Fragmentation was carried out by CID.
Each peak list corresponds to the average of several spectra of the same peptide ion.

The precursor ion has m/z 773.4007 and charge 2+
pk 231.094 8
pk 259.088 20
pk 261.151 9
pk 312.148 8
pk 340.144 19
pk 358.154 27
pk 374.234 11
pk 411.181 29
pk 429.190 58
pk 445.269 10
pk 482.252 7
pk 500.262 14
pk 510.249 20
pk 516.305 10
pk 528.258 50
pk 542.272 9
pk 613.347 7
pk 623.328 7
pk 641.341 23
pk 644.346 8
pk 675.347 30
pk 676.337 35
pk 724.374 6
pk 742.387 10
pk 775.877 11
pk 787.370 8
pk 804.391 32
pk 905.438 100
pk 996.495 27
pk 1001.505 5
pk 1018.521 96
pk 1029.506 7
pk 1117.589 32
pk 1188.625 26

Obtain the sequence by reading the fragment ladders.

In neutral form, the 2+ precursor at m/z 773.4007 has a mass of 1544.787 Da.

y series, read from the C-terminus, starting from water plus a proton (19.018):
y ion 261.151: +242.133 = tentatively E + L/I, or K + N, order unknown
y ion 374.234: +113.083 = L/I
y ion 445.269: +71.035 = A
y ion 516.305: +71.036 = A
y ion 676.337: +160.032 = tentatively C + G, order unknown
y ion 804.391: +128.054 = Q
y ion 905.438: +101.047 = T
y ion 1018.521: +113.083 = L/I
y ion 1117.589: +99.068 = V
y ion 1188.625: +71.036 = A
MH+ - last y ion: 357.17 = unidentified residues

b ions, from the N-terminus, starting at a proton (1.007):
b2 259.088: +258.081 = possibly E + E
b3 358.154: +99.066 = V
b4 429.190: +71.036 = A
b5 528.258: +99.068 = V
b6 641.341: +113.083 = L/I
b7 742.387: +101.046 = T

Sequence with mass gaps: [258.081 Da]VAVLTQ[160.032 Da]AAL[242.133 Da]. L stands for leucine or isoleucine, which have the same mass.

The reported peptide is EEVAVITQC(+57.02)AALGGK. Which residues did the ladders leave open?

EE weighs 258.085, for the gap of 258.081.
C(+57.02) weighs 160.031, for the gap of 160.032.
GGK weighs 242.138, for the gap of 242.133.
Its calculated mass is 1544.787 Da, and the precursor gives 1544.787.

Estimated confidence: near certain
Assigned peaks: 231.094 a2, 259.088 b2, 261.151 y3, 340.144 b3-H2O, 358.154 b3, 374.234 y4, 411.181 b4-H2O, 429.190 b4, 445.269 y5, 500.262 a5, 510.249 b5-H2O, 516.305 y6, 528.258 b5, 613.347 a6, 623.328 b6-H2O, 641.341 b6, 644.346 y13++, 676.337 y7, 724.374 b7-H2O, 742.387 b7, 787.370 y8-NH3, 804.391 y8, 905.438 y9, 1001.505 y10-NH3, 1018.521 y10, 1117.589 y11, 1188.625 y12